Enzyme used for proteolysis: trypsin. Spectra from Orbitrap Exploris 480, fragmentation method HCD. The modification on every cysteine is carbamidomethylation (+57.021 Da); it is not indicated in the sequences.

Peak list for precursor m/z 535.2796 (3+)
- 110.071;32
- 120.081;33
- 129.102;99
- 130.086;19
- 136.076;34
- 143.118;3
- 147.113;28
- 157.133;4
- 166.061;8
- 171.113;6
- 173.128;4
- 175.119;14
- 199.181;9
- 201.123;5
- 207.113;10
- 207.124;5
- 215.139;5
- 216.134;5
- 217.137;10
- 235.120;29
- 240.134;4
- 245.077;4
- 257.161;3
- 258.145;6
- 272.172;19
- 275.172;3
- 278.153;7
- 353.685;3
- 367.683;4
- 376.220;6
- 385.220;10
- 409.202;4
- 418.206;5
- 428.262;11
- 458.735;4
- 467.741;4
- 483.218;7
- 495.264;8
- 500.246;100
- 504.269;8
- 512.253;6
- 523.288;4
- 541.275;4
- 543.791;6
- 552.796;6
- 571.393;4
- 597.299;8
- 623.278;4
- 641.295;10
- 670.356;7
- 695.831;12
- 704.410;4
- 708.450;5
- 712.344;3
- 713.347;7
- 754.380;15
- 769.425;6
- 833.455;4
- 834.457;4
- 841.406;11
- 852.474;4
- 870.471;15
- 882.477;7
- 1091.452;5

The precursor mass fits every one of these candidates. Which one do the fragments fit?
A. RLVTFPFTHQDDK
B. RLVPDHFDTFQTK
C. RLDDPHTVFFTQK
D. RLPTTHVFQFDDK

The answer is C. The b and y ions that match come to 1 for A, 5 for B, 16 for C and 1 for D.

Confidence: almost certain
Explained peaks:
ion	m/z
Imm-H	110.071
Imm-F	120.081
y1-H2O	129.102
y1-NH3	130.086
y1	147.113
int TV-CO	173.128
int TV	201.123
int PH-CO	207.124
int PH	235.120
y2-H2O	257.161
y2-NH3	258.145
y2	275.172
b6(2+)	367.683
y3	376.220
b3	385.220
b7-H2O(2+)	409.202
b7(2+)	418.206
b8-H2O(2+)	458.735
b8(2+)	467.741
b4-NH3	483.218
y8-H2O(2+)	495.264
b4	500.246
y8(2+)	504.269
y4	523.288
b9(2+)	541.275
y9-H2O(2+)	543.791
y9(2+)	552.796
b5	597.299
y5	670.356
y6	769.425
y7	870.471
Another precursor seems to contribute: SKDETYKLESFMK, 3+, precursor 535.93. Ions: b2 216.134, y2 278.153, y4 512.253, y5 641.295, y6 754.380, y7 882.477